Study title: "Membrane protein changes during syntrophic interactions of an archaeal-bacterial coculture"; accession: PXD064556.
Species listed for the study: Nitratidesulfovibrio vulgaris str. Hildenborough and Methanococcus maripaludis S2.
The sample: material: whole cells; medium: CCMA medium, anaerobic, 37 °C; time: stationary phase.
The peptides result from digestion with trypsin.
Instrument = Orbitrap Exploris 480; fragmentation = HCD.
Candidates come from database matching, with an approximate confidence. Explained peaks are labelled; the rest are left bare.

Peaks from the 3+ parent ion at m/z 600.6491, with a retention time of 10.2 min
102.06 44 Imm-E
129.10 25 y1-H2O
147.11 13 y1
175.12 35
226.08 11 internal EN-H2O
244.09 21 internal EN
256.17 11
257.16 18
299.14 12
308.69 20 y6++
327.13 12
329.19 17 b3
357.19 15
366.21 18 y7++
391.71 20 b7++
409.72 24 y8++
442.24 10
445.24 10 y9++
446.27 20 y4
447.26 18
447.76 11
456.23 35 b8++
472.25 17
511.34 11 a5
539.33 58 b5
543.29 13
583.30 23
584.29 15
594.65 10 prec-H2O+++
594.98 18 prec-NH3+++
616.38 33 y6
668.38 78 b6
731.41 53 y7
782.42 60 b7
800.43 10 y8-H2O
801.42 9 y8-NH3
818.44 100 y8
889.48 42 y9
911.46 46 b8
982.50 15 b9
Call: TRAPIENEASN[Deamidated]GLGNKK
ID confidence: high
Also possible: none
Modified residues: deamidation on N11 | Precursor mass error: +4.5 ppm | Matched intensity: 80% | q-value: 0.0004 | Protein: Peptidyl-prolyl cis-trans isomerase (ppiB-2, Q72AW7) | Protein positions: 64-80 | Taxon: Nitratidesulfovibrio vulgaris | Order taken from the database: T1-A3, P4-I5, G12-L13, G14-K16